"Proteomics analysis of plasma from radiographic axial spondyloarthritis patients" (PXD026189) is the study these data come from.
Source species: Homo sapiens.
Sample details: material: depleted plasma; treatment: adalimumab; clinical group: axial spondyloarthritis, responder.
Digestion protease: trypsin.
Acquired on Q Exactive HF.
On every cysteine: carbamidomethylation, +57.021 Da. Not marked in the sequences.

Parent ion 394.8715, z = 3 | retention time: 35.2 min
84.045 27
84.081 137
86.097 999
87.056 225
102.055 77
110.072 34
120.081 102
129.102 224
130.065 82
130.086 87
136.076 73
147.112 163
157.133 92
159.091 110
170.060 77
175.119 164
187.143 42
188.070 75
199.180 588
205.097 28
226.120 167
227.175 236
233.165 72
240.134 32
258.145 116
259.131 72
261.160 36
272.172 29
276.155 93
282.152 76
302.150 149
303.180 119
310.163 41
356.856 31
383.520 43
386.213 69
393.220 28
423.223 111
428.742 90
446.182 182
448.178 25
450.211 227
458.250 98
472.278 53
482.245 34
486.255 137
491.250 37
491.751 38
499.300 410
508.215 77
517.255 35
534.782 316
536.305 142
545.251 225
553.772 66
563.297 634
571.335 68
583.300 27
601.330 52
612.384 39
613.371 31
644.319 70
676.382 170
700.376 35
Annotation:
y1 +W	205.097
y2 +P	302.150
y3 +R	458.250
y4 +L	571.335
y5 +E	700.376
y6^2 +R	428.742
y7^2 +D	486.255
y8^2 +P	534.782
y8^3	356.856
a1	87.056
imm(E-H2O)	84.045
imm(L/I)	86.097
imm(E)	102.055
imm(W)	159.091
Candidate: NPDRELRPW (confident)
Modifications: none
Formula: C52H79N17O15
Mass error: -1.3 ppm
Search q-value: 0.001
Protein's organism: Homo sapiens
Measured neutral mass: 1181.593 Da
Termini: one end was not made by the enzyme
Residues whose order the peaks leave open: none